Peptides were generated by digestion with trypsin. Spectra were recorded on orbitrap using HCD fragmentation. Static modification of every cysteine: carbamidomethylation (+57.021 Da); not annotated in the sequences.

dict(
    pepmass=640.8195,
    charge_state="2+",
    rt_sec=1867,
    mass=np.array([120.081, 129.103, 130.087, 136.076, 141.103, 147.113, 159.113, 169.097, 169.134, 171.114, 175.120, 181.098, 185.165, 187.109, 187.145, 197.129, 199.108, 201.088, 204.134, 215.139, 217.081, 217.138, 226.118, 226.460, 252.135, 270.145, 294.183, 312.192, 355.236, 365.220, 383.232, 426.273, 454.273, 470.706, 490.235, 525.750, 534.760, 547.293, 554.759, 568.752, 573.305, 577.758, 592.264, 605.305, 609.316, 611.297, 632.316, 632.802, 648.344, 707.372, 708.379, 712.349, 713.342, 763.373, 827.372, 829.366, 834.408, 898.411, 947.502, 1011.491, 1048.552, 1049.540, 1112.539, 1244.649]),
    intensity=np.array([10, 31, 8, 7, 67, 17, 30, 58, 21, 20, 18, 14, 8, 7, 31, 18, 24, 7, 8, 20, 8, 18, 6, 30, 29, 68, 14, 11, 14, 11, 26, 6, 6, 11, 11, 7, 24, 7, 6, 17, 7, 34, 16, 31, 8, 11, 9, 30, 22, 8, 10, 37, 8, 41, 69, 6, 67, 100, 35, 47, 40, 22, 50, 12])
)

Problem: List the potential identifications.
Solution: APTLADTAM(ox)FAR (prob. 0.99)

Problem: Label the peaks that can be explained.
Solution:
mz,ion
120.081,imm. F
141.103,a2
169.097,b2
171.114,PT-28 internal
175.120,y1
181.098,PT-18 internal
187.145,TL-28 internal
197.129,TL-18 internal
199.108,PT internal
215.139,TL internal
217.081,DT internal
252.135,b3-18
270.145,b3
294.183,PTL-18 internal
312.192,PTL internal
355.236,a4
365.220,b4-18
383.232,b4
426.273,a5
454.273,b5
573.305,y11-64^2
605.305,y11^2
611.297,y5
632.316,parent-17^2
648.344,y6-64
712.349,y6
763.373,y7-64
827.372,y7
834.408,y8-64
898.411,y8
947.502,y9-64
1011.491,y9
1048.552,y10-64
1112.539,y10

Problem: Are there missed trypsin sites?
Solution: No.